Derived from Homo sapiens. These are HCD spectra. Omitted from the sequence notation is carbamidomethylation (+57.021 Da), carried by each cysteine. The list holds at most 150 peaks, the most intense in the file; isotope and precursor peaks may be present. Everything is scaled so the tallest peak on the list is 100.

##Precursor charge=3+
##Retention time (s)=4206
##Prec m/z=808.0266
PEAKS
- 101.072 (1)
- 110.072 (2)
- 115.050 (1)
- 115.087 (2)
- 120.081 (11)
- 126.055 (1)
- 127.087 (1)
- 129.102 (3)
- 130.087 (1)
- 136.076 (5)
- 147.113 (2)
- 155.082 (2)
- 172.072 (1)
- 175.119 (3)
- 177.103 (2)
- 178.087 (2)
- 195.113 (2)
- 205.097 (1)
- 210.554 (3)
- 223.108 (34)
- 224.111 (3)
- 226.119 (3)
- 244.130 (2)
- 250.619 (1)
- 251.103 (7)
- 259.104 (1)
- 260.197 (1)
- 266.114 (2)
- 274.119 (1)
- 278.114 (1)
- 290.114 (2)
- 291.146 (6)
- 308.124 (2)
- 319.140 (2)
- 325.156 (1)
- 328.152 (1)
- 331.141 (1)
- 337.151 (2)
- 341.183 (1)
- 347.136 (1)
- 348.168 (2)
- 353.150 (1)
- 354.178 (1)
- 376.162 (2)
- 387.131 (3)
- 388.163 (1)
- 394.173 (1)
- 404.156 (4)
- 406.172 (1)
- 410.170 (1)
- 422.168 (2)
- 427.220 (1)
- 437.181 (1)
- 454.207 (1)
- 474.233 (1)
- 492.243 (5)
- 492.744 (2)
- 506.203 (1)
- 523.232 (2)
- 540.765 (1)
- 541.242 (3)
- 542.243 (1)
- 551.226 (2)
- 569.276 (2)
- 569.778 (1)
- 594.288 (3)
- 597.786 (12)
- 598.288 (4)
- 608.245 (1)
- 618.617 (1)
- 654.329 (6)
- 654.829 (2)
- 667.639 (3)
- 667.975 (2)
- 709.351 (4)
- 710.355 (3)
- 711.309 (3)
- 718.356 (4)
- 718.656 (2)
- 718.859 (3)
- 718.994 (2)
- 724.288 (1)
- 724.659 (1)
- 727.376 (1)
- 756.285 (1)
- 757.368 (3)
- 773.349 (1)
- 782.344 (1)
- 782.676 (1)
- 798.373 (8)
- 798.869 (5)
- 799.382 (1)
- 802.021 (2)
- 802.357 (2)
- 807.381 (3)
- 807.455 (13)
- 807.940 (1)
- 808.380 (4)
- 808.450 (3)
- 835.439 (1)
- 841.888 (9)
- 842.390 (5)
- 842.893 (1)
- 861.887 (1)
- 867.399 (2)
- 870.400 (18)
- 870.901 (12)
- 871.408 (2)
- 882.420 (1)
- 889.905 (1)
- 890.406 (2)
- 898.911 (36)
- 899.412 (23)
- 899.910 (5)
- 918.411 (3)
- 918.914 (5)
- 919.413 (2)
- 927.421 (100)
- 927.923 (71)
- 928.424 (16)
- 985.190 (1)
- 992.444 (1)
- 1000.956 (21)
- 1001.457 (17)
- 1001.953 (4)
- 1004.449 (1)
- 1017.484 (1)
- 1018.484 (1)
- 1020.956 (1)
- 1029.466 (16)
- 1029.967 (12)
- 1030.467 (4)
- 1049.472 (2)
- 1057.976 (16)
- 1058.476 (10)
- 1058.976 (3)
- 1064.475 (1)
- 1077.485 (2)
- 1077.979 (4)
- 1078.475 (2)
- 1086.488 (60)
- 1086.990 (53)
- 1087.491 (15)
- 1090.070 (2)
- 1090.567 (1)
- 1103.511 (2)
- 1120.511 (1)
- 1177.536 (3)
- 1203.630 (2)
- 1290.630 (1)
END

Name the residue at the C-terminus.
It is arginine (R).

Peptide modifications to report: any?
None.

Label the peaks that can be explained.
175.12 y1; 523.23 y4; 711.31 y6; 867.40 y8; 540.77 y10++; 569.28 y11++; 597.79 y12++; 654.33 y13++; 718.36 y14++; 798.37 y15++; 841.89 y16++; 870.40 y17++; 898.91 y18++; 927.42 y19++; 1000.96 y20++; 1029.47 y21++; 1057.98 y22++; 1086.49 y23++; 724.66 y23+++; 251.10 b2; 308.12 b3; 422.17 b5; 506.20 y4-NH3; 1120.51 y11-NH3; 1177.54 y12-NH3; 1290.63 y13-NH3; 709.35 y14-H2O++; 861.89 y17-NH3++; 889.91 y18-H2O++; 918.41 y19-H2O++; 918.91 y19-NH3++; 992.44 y20-NH3++; 1049.47 y22-NH3++; 1077.49 y23-H2O++; 1077.98 y23-NH3++; 290.11 b3-H2O; 347.14 b4-H2O; 404.16 b5-H2O; 551.23 b6-H2O; 608.25 b7-H2O; 223.11 a2; 394.17 a5; 802.02 parent-H2O+++; 115.05 internal GG; 172.07 internal GGG; 177.10 internal GF-CO; 205.10 internal GF; 226.12 internal GVS-H2O; 244.13 internal GVS; 259.10 internal GGGS; 278.11 internal YGG; 319.14 internal GGGF; 101.07 imm Q; 120.08 imm F; 136.08 imm Y; 224.11 a2 isotope; 569.78 y11++ isotope; 598.29 y12++ isotope; 654.83 y13++ isotope; 718.86 y14++ isotope; 798.87 y15++ isotope; 802.36 parent-H2O+++ isotope; 842.39 y16++ isotope; 842.89 y16++ 2nd isotope; 870.90 y17++ isotope; 871.41 y17++ 2nd isotope; 890.41 y18-H2O++ isotope; 899.41 y18++ isotope; 899.91 y18++ 2nd isotope; 919.41 y19-NH3++ isotope; 927.92 y19++ isotope; 928.42 y19++ 2nd isotope; 1001.46 y20++ isotope; 1001.95 y20++ 2nd isotope; 1029.97 y21++ isotope; 1030.47 y21++ 2nd isotope; 1058.48 y22++ isotope; 1058.98 y22++ 2nd isotope; 1078.48 y23-NH3++ isotope; 1086.99 y23++ isotope; 1087.49 y23++ 2nd isotope

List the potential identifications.
SYGGGFGGGSCQLGGGRGVSTCSTR (almost certain, 99%)